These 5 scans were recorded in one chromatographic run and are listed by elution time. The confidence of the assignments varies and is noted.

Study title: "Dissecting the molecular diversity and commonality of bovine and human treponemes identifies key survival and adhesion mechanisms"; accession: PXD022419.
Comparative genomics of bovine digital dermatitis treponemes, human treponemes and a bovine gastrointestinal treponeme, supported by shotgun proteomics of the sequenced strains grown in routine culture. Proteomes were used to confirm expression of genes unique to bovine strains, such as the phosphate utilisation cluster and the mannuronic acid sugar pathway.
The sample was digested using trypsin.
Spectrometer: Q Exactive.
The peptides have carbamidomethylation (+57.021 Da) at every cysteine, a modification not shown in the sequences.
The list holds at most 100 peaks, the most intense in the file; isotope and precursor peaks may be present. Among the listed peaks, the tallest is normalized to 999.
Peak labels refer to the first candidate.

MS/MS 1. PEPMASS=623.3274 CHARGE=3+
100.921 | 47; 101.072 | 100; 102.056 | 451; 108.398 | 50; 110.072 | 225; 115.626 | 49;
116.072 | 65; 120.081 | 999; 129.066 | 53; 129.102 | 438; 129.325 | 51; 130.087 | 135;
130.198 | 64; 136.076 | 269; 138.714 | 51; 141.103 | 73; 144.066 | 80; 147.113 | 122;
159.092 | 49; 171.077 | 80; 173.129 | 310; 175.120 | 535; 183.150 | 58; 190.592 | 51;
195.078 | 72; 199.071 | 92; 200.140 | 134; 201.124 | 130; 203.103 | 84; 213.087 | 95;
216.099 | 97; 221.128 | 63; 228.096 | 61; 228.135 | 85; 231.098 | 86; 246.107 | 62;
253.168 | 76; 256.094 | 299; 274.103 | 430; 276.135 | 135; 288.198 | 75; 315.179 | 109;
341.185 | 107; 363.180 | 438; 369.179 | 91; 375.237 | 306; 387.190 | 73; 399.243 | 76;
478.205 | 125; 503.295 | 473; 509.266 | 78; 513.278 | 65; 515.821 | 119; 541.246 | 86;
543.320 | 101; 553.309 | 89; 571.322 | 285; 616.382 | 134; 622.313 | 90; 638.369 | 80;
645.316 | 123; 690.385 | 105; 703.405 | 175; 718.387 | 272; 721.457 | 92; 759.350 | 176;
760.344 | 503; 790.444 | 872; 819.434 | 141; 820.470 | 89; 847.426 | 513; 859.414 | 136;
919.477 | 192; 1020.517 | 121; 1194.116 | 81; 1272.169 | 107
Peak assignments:
175.12  y1
375.24  y3
503.30  y4
616.38  y5
703.41  y6
790.44  y7
919.48  y8
1020.52  y9
399.24  b3
571.32  b5
718.39  b6
847.43  b7
253.17  b2-NH3
553.31  b5-H2O
819.43  a7
101.07  Imm-Q
102.06  Imm-E
120.08  Imm-F
Interpretation: IREATFETESSLQTVR selected as M+1 (almost certain)
Modified residues: none | Molecular formula: C79H131N23O29 | Share of listed intensity explained: 44% | Order not shown by the fragments: I1-E3, A4-T5, T14-V15

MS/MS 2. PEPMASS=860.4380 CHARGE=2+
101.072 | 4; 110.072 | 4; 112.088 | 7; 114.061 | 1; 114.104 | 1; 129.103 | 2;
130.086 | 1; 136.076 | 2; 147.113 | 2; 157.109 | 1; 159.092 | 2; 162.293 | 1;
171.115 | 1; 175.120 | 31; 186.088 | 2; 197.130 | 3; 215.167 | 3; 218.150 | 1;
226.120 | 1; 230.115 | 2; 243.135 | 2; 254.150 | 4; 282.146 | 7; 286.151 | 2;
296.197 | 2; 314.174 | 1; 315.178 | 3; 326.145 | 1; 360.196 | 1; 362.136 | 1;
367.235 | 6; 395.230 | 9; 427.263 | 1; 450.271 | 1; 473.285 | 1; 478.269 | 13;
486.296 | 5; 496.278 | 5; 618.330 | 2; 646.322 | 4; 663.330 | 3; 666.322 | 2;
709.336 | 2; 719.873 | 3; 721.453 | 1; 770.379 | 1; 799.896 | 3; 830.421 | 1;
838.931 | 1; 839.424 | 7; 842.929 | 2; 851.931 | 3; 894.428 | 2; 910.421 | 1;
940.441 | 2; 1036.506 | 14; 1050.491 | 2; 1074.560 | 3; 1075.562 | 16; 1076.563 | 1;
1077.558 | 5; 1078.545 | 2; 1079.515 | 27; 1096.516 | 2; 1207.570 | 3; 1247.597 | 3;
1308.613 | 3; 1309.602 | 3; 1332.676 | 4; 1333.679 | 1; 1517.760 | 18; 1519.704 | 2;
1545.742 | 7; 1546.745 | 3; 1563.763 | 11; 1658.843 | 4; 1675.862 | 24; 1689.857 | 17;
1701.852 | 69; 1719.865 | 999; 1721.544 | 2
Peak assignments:
175.12  y1
1563.76  y12
254.15  b3
367.24  b4
910.42  b8
1545.74  b13
157.11  y1-H2O
129.10  a2
1517.76  a13
851.93  precursor-NH3²⁺
1719.87  precursor
110.07  Imm-H
112.09  Imm-R-NH3
136.08  Imm-Y
1546.75  b13+i
Interpretation: GVPIDKVYTHHIFR with a calcium ion in place of two protons (+37.947 Da); the site is not settled (about even)

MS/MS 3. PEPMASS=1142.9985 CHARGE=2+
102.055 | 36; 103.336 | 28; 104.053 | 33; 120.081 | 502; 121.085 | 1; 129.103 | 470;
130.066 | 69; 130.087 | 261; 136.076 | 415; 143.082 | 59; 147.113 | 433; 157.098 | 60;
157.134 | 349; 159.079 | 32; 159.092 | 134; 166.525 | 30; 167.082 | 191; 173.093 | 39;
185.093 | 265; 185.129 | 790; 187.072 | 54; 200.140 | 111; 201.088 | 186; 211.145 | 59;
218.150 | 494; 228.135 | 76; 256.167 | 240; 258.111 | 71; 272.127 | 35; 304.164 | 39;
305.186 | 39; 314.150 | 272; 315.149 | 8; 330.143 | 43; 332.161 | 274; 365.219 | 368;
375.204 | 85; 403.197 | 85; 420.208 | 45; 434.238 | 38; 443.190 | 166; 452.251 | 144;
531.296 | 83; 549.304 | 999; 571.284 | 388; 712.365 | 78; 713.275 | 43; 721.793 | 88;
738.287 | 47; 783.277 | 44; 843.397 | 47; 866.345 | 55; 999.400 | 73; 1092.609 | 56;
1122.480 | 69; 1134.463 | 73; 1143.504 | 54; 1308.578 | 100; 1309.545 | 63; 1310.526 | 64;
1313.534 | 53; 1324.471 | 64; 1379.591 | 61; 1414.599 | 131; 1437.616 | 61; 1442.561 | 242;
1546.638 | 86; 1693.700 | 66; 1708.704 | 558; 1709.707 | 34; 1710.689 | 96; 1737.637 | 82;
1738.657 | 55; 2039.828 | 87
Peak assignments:
147.11  y1
218.15  y2
365.22  y3
452.25  y4
549.30  y5
712.37  y6
1308.58  y10
1437.62  y11
185.13  b2
256.17  b3
129.10  y1-H2O
130.09  y1-NH3
200.14  y2-H2O
434.24  y4-H2O
531.30  y5-H2O
157.13  a2
143.08  int AA
157.10  int PS-CO
167.08  int PS-H2O
173.09  int AE-CO
185.09  int PS
187.07  int EG
201.09  int AE
258.11  int AEG
272.13  int AAE
314.15  int PSF-H2O
332.16  int PSF
403.20  int PSFA
102.06  Imm-E
104.05  Imm-M
120.08  Imm-F
136.08  Imm-Y
159.09  Imm-W
121.09  Imm-F+i
Interpretation: LAAEGENYEWQEMYPSFAK + a sodium ion in place of a proton (+21.982 Da) (site open) (highly likely)

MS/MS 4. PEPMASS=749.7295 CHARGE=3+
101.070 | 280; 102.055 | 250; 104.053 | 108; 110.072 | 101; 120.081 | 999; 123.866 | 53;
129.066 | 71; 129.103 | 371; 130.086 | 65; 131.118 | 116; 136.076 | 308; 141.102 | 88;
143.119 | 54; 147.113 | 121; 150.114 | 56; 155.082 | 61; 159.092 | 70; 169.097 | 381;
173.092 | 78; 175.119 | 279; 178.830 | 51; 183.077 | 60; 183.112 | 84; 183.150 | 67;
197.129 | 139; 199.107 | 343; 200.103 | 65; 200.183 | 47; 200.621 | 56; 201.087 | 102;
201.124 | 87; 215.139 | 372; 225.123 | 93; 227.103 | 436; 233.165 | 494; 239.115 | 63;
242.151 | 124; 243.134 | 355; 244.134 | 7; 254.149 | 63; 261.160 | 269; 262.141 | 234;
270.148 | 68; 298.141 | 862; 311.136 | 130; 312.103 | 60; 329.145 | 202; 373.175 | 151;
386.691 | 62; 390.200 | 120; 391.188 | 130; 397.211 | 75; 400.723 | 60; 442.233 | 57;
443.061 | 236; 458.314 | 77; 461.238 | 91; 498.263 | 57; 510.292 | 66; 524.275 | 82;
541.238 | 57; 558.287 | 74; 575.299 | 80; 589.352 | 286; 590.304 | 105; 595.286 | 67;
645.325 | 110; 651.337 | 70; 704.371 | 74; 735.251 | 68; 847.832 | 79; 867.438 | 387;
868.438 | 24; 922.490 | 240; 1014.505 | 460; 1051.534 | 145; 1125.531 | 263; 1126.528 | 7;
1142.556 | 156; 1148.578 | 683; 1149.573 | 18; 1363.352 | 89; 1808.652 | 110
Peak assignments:
147.11  y1
262.14  y2
391.19  y3
651.34  y5
922.49  y8
1051.53  y9
1148.58  y10
261.16  b2
390.20  b3
461.24  b4
129.10  y1-H2O
130.09  y1-NH3
244.13  y2-H2O
373.18  y3-H2O
233.17  a2
298.14  int PAE
311.14  int EAQ-H2O
329.15  int EAQ
397.21  int PAEV
442.23  int IEAQ
645.33  int PEASLF
101.07  Imm-Q
102.06  Imm-E
120.08  Imm-F
1149.57  y10+i
Interpretation: FIEAQIPAEVPEASLFIEDK selected as M+1 (almost certain)
Modified residues: none | Molecular formula: C104H160N22O33 | Share of listed intensity explained: 45% | Order not shown by the fragments: F1-I2, Q5-V10, A13-L15, F16-I17

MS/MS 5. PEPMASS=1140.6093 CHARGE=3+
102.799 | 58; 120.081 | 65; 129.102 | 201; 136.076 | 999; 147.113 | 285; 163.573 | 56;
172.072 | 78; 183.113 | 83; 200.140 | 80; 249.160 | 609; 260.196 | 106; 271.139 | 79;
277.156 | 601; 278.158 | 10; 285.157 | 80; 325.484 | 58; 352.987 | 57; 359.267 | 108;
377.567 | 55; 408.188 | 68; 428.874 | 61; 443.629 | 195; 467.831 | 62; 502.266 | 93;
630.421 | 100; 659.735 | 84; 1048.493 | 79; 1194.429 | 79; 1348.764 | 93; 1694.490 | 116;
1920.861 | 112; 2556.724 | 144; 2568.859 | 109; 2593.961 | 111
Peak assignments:
147.11  y1
260.20  y2
359.27  y3
630.42  y6
1348.76  y13
277.16  b2
129.10  y1-H2O
249.16  a2
172.07  int GN
271.14  int VGN
285.16  int GNL
120.08  Imm-F
136.08  Imm-Y
278.16  b2+i
Interpretation: IYVGNLNYATTGEGLKDLFGNYGEVVSAIVIK selected as M+2 (about even)